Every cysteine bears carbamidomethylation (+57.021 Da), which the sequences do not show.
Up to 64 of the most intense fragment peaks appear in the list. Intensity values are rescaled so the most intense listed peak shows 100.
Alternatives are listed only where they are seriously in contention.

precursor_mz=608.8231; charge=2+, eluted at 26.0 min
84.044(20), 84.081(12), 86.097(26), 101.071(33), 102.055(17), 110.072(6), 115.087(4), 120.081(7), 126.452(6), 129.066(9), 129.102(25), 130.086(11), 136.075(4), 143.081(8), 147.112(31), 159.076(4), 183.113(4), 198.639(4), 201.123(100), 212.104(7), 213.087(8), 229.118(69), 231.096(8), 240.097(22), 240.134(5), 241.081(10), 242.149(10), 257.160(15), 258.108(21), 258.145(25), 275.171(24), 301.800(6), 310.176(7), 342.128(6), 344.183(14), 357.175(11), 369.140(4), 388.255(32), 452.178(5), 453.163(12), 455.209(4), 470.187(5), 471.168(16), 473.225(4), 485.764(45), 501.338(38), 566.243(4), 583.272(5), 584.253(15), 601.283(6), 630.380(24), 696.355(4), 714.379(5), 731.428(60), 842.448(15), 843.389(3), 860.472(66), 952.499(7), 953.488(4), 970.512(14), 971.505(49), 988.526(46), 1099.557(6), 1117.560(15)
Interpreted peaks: {"147.112": "y1", "275.171": "y2", "388.255": "y3", "501.338": "y4", "630.380": "y5", "731.428": "y6", "860.472": "y7", "988.526": "y8", "229.118": "b2", "357.175": "b3", "129.102": "y1-H2O", "130.086": "y1-NH3", "257.160": "y2-H2O", "258.145": "y2-NH3", "970.512": "y8-H2O", "971.505": "y8-NH3", "485.764": "y8-H2O(2+)", "1099.557": "y9-H2O", "201.123": "a2", "213.087": "int ET-H2O", "231.096": "int ET", "240.097": "int EQ-H2O", "242.149": "int LQ", "258.108": "int EQ", "344.183": "int TEL", "473.225": "int ETEL", "84.044": "E-H2O immonium", "84.081": "K-NH3 immonium", "86.097": "L/I immonium", "101.071": "Q immonium", "102.055": "E immonium"}
Peptide: VEQETELLQK, probability 99%
Formula: C52H89N13O20 | Calculated monoisotopic mass: 1215.6347 Da | Precursor mass error: -2.5 ppm | Matched intensity: 80% | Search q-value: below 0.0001 | Residues whose order the peaks leave open: V1-E2

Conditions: Biological source: Sordaria macrospora. Experimental condition: strain: R19027 (wild type); genotype: wild type; genome: PRJNA391581; material: mycelium; time: 7 days; medium: BMM liquid medium; method: trypsin digestion, pH 8. Protease used: trypsin.